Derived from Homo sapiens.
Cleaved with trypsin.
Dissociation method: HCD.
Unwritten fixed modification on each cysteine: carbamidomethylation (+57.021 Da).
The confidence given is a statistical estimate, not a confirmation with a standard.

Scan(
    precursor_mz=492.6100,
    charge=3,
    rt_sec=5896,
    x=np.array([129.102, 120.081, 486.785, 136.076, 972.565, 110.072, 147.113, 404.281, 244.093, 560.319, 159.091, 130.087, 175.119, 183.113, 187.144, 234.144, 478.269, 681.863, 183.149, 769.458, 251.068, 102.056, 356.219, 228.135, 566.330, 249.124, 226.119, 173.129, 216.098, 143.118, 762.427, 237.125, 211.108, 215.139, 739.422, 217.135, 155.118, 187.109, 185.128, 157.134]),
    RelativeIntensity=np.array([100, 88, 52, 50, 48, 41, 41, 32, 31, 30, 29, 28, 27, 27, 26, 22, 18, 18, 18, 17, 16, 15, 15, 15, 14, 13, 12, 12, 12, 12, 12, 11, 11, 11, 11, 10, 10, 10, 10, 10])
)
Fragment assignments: immonium E at 102.056, immonium F at 120.081, y1-H2O at 129.102, y1-NH3 at 130.087, y1 at 147.113, b2-NH3 at 211.108, b2 at 228.135, y2 at 234.144, y4 at 478.269, y8^2+ at 486.785, y9^2+ at 560.319, y11^2+ at 681.863, int(PIRQPF) at 739.422, y6 at 762.427, y8 at 972.565
Ranking:
  LNEFPIRQPFSK (prob. 0.90)
Modifications: none
Precursor mass error: +10.1 ppm
Explained intensity: 52%
Bond coverage: 8 of 11
Species: Homo sapiens
Precursor neutral mass: 1474.808 Da